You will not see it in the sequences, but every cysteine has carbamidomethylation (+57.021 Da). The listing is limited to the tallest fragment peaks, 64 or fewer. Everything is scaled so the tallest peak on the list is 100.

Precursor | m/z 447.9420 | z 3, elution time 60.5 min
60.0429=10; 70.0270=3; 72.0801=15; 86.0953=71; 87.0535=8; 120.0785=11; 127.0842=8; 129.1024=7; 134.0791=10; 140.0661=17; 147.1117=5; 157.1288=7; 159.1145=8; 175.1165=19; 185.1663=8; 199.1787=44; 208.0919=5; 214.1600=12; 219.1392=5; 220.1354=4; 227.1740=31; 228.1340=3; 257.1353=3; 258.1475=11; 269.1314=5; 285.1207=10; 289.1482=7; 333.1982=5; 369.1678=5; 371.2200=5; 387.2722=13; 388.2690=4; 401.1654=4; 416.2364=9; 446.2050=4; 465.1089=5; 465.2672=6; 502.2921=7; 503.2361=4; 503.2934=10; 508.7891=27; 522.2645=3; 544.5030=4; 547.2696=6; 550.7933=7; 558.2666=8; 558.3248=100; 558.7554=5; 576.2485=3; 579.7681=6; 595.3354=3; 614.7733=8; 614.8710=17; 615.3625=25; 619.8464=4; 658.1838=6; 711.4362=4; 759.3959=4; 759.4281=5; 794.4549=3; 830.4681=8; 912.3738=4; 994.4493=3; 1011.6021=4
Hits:
* LLVSVAEKDVLR, near certain, 99%
PTMs: none
Protein: Putative carboxylesterase 2 (L484_000582, W9T229)
Residues the ladder does not order: E7-K8, V10-L11
Ions assigned: 175.1165 is y1, 387.2722 is y3, 502.2921 is y4, 759.4281 is y6, 830.4681 is y7, 465.2672 is y8^2, 508.7891 is y9^2, 558.3248 is y10^2, 614.8710 is y11^2, 227.1740 is b2, 371.2200 is y6-H2O^2, 199.1787 is a2, 60.0429 is imm S, 72.0801 is imm V, 86.0953 is imm L/I

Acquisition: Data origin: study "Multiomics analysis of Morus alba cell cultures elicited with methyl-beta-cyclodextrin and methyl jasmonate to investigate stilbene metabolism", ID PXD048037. This one is from Morus alba. Cleaved with trypsin. The fragmentation method was CID, and the measurements were made on 6550 iFunnel Q-TOF LC/MS.